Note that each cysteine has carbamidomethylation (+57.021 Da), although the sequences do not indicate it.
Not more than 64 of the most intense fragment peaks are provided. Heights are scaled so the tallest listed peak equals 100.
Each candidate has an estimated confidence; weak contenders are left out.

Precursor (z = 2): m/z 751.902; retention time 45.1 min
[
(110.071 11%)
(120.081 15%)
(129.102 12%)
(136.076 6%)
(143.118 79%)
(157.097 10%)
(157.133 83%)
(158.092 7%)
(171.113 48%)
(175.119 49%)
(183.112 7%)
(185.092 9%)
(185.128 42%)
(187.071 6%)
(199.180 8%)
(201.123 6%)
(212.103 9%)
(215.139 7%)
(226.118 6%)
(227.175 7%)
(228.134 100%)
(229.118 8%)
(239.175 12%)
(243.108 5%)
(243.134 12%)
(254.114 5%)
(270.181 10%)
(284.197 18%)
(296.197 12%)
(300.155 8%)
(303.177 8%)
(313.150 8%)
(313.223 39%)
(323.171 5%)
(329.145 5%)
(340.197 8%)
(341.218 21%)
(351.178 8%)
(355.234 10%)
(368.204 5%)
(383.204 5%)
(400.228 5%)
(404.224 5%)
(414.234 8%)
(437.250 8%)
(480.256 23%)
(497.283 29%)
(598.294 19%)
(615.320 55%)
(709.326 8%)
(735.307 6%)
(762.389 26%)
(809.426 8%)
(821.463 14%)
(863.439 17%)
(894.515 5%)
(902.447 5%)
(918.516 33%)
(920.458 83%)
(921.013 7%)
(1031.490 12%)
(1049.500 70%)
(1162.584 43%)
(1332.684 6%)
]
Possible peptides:
- AVGLLEGTFPNTGAR (99%)
Share of listed intensity explained: 67%
Cleavages seen: 11 of 14
Precursor neutral mass: 1501.789 Da
Order taken from the database: A1-V2, P10-N11, G13-A14
Peak annotations:
y1 175.119
y3 303.177
y4 404.224
y6 615.320
y7 762.389
y8 863.439
y9 920.458
y10 1049.500
y11 1162.584
y13 1332.684
b2 171.113
b3 228.134
b4 341.218
y1-NH3 158.092
y6-NH3 598.294
y9-H2O 902.447
y10-H2O 1031.490
a2 143.118
a4 313.223
int VG-CO 129.102
int VG 157.097
int EG 187.071
int LL-CO 199.180
int PN 212.103
int LE-CO 215.139
int LL 227.175
int LE 243.134
int VGL 270.181
int GLL 284.197
int LEG 300.155
int PNT 313.150
imm(F) 120.081

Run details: Species of origin: Homo sapiens. The fragments were produced by HCD.